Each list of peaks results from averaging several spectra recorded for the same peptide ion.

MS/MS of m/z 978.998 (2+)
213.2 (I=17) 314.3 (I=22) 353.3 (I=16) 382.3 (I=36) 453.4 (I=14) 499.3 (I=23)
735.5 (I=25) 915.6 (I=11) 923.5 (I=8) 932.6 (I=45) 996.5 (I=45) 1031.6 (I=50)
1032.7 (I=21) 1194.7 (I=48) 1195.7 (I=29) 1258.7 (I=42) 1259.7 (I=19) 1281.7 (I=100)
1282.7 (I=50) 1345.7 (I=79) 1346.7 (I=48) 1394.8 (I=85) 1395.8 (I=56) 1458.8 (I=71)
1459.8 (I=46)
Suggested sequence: IGQTVLSYVNM(+15.99)VC(+57.02)STLR, probable
Mods: oxidation on M11 and carbamidomethylation on C13
Bonds covered: 5 of 16
Residues the ladder does not order: I1-V5, Y8-V9, N10-M11, V12-R17
Ions assigned:
- y6, 735.5
- y8 +NM(+15.99), 996.5
- y10 +YV, 1258.7
- y11 +S, 1345.7
- y12 +L, 1458.8
- b5, 499.3
- b4-H2O, 382.3
- y10 13C, 1259.7
- y11 13C, 1346.7
- y12 13C, 1459.8

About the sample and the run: The sample was sourced from Zea mays. Acquired with HCD fragmentation. Fragment m/z values are accurate only to about 0.5.